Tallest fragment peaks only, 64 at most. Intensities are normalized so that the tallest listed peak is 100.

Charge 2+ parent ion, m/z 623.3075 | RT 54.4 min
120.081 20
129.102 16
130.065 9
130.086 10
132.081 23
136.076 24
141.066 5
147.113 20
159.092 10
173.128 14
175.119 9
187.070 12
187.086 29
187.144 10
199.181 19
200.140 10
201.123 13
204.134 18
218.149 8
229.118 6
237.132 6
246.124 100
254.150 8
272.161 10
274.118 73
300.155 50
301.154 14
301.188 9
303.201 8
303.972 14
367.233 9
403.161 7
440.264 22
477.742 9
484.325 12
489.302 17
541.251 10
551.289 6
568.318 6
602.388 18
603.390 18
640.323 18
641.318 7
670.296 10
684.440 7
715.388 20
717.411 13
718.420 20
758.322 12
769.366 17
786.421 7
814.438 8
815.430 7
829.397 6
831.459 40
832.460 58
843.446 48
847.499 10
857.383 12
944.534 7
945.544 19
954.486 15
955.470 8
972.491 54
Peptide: SWEGAFQHVGK (0.99)
Chemical formula: C57H80N16O16
Calculated monoisotopic mass: 1244.5938 Da
Error: +5.3 ppm
Intensity explained: 44%
Bond coverage: 9 of 10
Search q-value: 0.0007
Organism: Homo sapiens
Specificity: one end was not made by the enzyme
Order not shown by the fragments: S1-W2
Assignments: 120.08 (immonium F), 129.10 (y1-H2O+), 130.09 (y1-NH3+), 147.11 (y1+), 159.09 (immonium W), 187.07 (int(EG)), 204.13 (y2+), 237.13 (int(HV)), 246.12 (a2+), 274.12 (b2+), 303.20 (y3+), 403.16 (b3+), 440.26 (y4+), 477.74 (y9-H2O++), 541.25 (b10-H2O++), 551.29 (y5-NH3+), 568.32 (y5+), 715.39 (y6+), 786.42 (y7+), 843.45 (y8+), 954.49 (y9-H2O+), 955.47 (y9-NH3+), 972.49 (y9+)

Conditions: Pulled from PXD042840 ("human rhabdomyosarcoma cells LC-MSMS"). organism=Homo sapiens. Sample conditions: strain: RD cell line; EV-A71 strain H; material: cells; medium: DMEM with 2% FBS; treatment: EV-A71 infection + Pien Tze Huang; dose: 20 µg/mL Pien Tze Huang; MOI 0.01; time: 24 h. Digest: trypsin. The fragmentation method was HCD, and the measurements were made on Q Exactive HF.